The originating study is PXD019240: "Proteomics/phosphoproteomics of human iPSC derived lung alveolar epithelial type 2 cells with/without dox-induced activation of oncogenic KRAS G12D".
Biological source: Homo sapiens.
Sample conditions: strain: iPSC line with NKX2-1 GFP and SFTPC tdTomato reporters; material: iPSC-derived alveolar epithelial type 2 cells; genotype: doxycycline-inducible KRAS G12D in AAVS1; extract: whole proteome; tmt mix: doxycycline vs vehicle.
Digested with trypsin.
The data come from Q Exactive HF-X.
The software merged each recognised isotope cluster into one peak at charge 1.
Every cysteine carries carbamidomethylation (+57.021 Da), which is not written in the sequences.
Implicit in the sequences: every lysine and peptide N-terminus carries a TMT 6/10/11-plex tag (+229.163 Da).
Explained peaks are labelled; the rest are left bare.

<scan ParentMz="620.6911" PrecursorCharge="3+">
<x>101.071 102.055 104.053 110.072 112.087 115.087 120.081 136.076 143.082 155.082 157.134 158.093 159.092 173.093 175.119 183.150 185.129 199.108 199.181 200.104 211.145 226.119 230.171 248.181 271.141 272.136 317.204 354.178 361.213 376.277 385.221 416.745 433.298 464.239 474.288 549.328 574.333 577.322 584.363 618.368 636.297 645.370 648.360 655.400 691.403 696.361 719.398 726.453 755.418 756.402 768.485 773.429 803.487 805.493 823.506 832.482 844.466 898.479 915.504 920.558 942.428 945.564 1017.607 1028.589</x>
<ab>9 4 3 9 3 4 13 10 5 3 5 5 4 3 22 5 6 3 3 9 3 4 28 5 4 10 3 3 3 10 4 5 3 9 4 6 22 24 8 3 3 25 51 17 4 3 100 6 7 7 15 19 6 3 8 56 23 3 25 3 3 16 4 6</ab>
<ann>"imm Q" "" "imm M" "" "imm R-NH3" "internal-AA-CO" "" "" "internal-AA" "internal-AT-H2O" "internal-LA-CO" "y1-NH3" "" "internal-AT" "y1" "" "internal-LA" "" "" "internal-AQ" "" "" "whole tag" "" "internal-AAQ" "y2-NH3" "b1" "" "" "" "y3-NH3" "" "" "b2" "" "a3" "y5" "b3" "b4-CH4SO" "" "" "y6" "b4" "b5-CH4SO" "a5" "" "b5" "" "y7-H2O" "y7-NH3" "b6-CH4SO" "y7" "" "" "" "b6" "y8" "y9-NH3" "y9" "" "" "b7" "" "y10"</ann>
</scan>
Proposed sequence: SM(ox)LAALIAAQATALNR - 0.99
PTMs: oxidation on M2
Bond coverage: 12 of 15
Protein: Ribonucleoprotein PTB-binding 1 (RAVER1, Q8IY67)
Location: 305-320
Taxon: Homo sapiens
Neutral mass: 1859.051 Da